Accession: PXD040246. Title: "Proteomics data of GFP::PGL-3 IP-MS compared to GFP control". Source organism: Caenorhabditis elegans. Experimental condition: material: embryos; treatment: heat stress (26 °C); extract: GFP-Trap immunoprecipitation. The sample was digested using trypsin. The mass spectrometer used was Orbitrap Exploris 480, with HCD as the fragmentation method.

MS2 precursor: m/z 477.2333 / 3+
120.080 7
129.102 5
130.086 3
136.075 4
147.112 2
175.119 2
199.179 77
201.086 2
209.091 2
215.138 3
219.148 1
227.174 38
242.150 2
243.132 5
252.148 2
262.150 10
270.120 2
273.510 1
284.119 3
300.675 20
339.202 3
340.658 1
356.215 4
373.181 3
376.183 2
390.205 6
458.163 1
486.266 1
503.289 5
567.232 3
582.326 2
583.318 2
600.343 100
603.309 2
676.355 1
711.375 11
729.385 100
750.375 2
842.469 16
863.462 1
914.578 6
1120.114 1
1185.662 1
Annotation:
120.080  Imm-F
129.102  y1-H2O
136.075  Imm-Y
130.086  y1-NH3
284.119  b4 2+
567.232  b4
147.112  y1
750.375  y6
376.183  y3
603.309  y5
863.462  y7
340.658  b5 2+
Matches:
  HYEHLFNINDK (90%)
PTMs: none
Theoretical neutral mass: 1428.6786 Da
Error: -0.4 ppm
Intensity explained: 7%
Backbone bonds with an ion: 5 of 10
Protein match: Mitochondrial import inner membrane translocase subunit tim-16 (F45G2.8, O62250)
Organism: Caenorhabditis elegans
Order not shown by the fragments: H1-H4, N7-I8, N9-D10